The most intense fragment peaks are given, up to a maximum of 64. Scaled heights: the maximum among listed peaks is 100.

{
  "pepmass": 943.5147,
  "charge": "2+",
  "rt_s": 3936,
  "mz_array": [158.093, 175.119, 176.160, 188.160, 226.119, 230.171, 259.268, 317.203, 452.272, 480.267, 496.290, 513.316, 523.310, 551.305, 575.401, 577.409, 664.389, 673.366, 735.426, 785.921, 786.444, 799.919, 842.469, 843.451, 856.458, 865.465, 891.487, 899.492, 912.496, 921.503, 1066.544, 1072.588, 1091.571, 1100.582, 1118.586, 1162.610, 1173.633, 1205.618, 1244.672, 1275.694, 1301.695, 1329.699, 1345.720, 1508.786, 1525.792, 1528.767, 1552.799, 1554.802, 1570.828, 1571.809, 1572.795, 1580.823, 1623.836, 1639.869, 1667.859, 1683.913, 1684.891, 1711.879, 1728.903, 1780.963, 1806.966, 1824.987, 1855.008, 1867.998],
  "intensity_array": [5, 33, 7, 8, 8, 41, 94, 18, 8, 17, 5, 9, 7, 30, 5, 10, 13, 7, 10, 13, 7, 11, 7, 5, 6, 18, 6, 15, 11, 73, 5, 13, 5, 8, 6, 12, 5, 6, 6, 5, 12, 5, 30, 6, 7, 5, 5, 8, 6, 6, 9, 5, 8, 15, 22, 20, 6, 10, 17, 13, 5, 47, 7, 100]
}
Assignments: 158.093 y1-NH3, 175.119 y1, 230.171 whole tag, 317.203 b1, 452.272 a2, 480.267 b2, 496.290 y4-NH3, 513.316 y4, 523.310 a3, 551.305 b3, 664.389 b4, 735.426 b5, 786.444 y7, 1072.588 a8, 1100.582 b8, 1205.618 y11-NH3, 1552.799 y14-NH3, 1580.823 b13-H2O
Matches: {"(tmt)-SYAIAITETATPQLR + a sodium ion in place of a proton (+21.982 Da) (site open)": "fairly confident"}
Protein match: Spore coat protein F (cotF, P23261)
Location: 96-110
Neutral mass: 1885.015 Da

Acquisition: Origin (species): Bacillus subtilis PY79. The sample: strain: PY79; material: mature spores; extract: high pH reversed-phase peptide fraction; fraction: 4. The protease here was trypsin. The instrument was Orbitrap Fusion.